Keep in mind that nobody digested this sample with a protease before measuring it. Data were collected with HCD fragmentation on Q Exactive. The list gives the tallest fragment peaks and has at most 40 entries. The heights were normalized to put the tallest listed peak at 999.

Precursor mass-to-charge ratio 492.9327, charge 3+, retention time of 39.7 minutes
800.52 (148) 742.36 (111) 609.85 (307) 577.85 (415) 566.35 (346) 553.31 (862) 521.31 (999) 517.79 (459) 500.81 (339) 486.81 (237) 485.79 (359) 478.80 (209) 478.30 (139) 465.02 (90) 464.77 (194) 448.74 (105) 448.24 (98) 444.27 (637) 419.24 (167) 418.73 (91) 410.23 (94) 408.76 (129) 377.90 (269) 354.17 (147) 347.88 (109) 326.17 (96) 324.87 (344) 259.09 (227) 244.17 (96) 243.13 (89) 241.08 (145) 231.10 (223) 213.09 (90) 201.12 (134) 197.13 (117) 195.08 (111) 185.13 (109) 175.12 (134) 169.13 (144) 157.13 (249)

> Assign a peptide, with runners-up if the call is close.
EEIAM(ox)ATVTALRR
Confidence in the match: 99%

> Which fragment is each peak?
* 521.31 = y10-CH4SO^2
* 553.31 = y10^2
* 444.27 = y8^2
* 517.79 = y9^2
* 577.85 = y11-CH4SO^2
* 485.79 = y9-CH4SO^2
* 609.85 = y11^2
* 259.09 = b2
* 231.10 = a2
* 354.17 = b3-H2O
* 241.08 = b2-H2O
* 175.12 = y1
* 408.76 = y7^2

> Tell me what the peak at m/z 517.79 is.
Assignment for m/z 517.79: y9^2, i.e. the last 9 residues (MATVTALRR), charge 2+.

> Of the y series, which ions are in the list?
y1, y7, y8, y9, y10 and y11.

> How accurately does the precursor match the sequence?
Computed m/z 492.9328, giving -0.2 ppm error.

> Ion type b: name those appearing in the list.
b2.